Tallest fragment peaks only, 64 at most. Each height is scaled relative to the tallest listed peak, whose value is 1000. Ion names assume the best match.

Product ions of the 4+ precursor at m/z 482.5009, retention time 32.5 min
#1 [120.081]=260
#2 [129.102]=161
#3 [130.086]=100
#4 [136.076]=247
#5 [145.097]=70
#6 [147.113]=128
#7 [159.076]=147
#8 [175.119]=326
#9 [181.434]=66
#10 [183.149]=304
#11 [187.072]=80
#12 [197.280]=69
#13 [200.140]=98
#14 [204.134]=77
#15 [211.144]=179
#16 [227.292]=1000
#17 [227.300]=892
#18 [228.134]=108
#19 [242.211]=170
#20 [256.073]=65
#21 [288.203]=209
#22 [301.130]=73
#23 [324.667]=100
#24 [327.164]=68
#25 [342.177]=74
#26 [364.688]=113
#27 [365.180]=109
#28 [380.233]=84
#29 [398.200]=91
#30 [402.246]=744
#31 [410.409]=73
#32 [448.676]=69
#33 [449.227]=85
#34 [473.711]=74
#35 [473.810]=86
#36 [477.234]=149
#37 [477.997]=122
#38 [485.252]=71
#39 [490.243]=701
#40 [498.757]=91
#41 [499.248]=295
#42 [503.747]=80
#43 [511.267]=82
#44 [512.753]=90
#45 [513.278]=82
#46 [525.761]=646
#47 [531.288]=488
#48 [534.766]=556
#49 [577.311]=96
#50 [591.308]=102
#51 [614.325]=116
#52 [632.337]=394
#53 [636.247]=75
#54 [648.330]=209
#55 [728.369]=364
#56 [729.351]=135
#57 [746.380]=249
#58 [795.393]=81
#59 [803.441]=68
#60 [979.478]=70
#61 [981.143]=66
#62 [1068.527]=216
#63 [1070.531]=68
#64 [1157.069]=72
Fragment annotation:
175.119 y1
288.203 y2
402.246 y3
531.288 y4
632.337 y5
746.380 y6
211.144 b2
511.267 b4
648.330 b5
324.667 b5++
795.393 b6
398.200 b6++
499.248 b8++
1068.527 b9
534.766 b9++
591.308 b10++
513.278 y4-H2O
614.325 y5-H2O
728.369 y6-H2O
729.351 y6-NH3
364.688 y6-H2O++
365.180 y6-NH3++
979.478 b8-H2O
490.243 b8-H2O++
525.761 b9-H2O++
183.149 a2
477.997 parent-H2O++++
200.140 internal IN-CO
228.134 internal IN
301.130 internal YH
120.081 imm F
136.076 imm Y
Best candidate: PLYHHFTTAINTENIR
Est. probability: 0.99
Elemental formula: C87H131N25O25
Theoretical neutral mass: 1925.9748 Da
Backbone bonds with an ion: 12 of 15
From protein: Guanine nucleotide-binding protein subunit alpha-13 (GNA13, Q14344)
Taxon: Homo sapiens
Residues whose order the peaks leave open: P1-L2, Y3-H4

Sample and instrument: Derived from Homo sapiens. Cleaved with trypsin. Data were collected with HCD fragmentation on Orbitrap Exploris 480.